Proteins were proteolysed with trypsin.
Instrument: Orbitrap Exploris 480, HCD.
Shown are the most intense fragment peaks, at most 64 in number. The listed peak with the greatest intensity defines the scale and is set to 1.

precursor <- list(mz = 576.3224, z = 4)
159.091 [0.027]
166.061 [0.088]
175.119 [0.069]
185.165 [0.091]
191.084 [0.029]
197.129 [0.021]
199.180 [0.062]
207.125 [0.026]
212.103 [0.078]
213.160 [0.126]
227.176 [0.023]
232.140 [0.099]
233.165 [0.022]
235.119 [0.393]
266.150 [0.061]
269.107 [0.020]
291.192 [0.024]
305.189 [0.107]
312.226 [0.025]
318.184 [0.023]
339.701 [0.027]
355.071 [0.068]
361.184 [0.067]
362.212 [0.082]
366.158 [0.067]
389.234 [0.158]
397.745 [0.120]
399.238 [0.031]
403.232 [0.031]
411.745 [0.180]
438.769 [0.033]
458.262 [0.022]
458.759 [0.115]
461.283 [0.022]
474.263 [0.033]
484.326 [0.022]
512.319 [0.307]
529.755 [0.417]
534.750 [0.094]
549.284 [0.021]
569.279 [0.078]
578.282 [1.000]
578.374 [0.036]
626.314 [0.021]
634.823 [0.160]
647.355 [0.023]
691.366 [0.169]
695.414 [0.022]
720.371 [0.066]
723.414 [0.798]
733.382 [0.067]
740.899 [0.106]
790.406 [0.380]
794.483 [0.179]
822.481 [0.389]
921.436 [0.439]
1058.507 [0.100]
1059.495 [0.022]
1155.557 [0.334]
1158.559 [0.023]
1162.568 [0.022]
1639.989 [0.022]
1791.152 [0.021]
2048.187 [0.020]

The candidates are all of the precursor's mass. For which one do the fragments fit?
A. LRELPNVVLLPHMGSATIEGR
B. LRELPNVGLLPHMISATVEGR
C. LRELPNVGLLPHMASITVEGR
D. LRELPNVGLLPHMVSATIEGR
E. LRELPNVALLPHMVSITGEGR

A
Per candidate, the matched b and y ions number 22 for A, 11 for B, 11 for C, 13 for D and 11 for E.

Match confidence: high
Annotated peaks:
578.282,y11^2
723.414,b6
921.436,y9
529.755,y10^2
235.119,internal PH
822.481,b7
790.406,y8
1155.557,y11
512.319,b4
411.745,b7^2
794.483,a7
691.366,y13^2
634.823,y12^2
213.160,internal VL
305.189,b5^2
740.899,y14^2
1058.507,y10
232.140,y2
185.165,internal VL-CO
362.212,b6^2
569.279,y11-H2O^2
212.103,internal PN
175.119,y1
733.382,y7
361.184,y3
366.158,internal PHM
199.180,internal LL-CO
474.263,y4
403.232,b7-NH3^2
399.238,b3
207.125,internal PH-CO
312.226,internal VVL
227.176,internal LL
484.326,a4
461.283,b8^2
626.314,y12-NH3^2
269.107,internal HM